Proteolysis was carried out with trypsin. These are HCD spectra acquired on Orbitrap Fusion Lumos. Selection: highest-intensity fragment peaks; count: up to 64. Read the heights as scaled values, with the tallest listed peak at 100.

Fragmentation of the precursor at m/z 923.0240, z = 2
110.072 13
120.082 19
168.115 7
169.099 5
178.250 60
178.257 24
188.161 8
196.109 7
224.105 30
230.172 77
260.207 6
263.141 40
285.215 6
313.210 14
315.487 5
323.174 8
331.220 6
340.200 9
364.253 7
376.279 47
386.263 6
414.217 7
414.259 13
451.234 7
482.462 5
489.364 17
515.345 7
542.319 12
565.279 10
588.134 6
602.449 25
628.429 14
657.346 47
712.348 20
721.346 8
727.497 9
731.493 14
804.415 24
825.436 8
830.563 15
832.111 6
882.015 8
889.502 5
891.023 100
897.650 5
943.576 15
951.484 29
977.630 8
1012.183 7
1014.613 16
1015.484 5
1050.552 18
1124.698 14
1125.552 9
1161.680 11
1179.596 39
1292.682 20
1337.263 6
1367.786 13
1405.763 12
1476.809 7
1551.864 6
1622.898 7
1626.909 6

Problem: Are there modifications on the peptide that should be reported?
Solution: Yes, a TMT 6/10/11-plex tag on the N-terminus, oxidation on M1 and a TMT 6/10/11-plex tag on K11.

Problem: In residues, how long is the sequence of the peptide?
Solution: 11 amino acid residues.

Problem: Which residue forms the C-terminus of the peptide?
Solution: K, that is, lysine.

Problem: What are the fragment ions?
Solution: 376.279 = y1, 489.364 = y2, 602.449 = y3, 731.493 = y4, 830.563 = y5, 977.630 = y6, 1124.698 = y7, 1367.786 = y9, 721.346 = b4, 1015.484 = b6, 414.259 = b2-CH4SO, 542.319 = b3-CH4SO, 657.346 = b4-CH4SO, 804.415 = b5-CH4SO, 951.484 = b6-CH4SO, 1050.552 = b7-CH4SO, 1179.596 = b8-CH4SO, 1292.682 = b9-CH4SO, 1405.763 = b10-CH4SO, 891.023 = precursor-CH4SO²⁺, 120.082 = F immonium, 230.172 = cleaved tag

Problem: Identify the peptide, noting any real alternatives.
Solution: [+229.1629]-M[+15.9949]TQDFFVELLK[+229.1629]
How sure: very strong, 98%